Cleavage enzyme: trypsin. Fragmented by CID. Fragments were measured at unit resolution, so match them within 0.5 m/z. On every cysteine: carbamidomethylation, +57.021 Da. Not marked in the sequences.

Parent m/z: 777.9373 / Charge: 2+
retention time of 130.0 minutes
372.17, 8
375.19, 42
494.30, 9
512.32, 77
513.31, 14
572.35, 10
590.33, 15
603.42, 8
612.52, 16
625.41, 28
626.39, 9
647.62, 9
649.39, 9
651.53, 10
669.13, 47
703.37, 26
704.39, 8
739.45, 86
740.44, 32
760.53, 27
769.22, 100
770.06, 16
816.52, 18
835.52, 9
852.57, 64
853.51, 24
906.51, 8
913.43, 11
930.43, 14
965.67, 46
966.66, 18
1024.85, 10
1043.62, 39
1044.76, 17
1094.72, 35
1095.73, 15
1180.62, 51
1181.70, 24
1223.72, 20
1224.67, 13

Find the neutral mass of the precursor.
1553.860 Da = 2 × (m/z − 1.00728).

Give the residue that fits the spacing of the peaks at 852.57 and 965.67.
For a gap of 113.10, the match is leucine or isoleucine (L/I), with residue mass 113.08.

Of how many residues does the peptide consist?
Peptide length = 13 residues.

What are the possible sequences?
AFLEELLNIHSLR [confident, 99%]

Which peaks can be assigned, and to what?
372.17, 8 ?
375.19, 42 y3
494.30, 9 y4-H2O
512.32, 77 y4
513.31, 14 y4 isotope
572.35, 10 b5-H2O
590.33, 15 b5
603.42, 8 y10-H2O 2+
612.52, 16 y10 2+
625.41, 28 y5
626.39, 9 y5 isotope
647.62, 9 ?
649.39, 9 ?
651.53, 10 ?
669.13, 47 y11 2+
703.37, 26 b6
704.39, 8 b6 isotope
739.45, 86 y6
740.44, 32 y6 isotope
760.53, 27 ?
769.22, 100 precursor-H2O 2+
770.06, 16 ?
816.52, 18 b7
835.52, 9 y7-NH3
852.57, 64 y7
853.51, 24 y7 isotope
906.51, 8 ?
913.43, 11 b8-NH3
930.43, 14 b8
965.67, 46 y8
966.66, 18 y8 isotope
1024.85, 10 ?
1043.62, 39 b9
1044.76, 17 b9 isotope
1094.72, 35 y9
1095.73, 15 y9 isotope
1180.62, 51 b10
1181.70, 24 b10 isotope
1223.72, 20 y10
1224.67, 13 y10 isotope

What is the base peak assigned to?
m/z 769.22 represents precursor-H2O 2+, namely the whole peptide after loss of water.

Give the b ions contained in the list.
b5, b6, b7, b8, b9 and b10.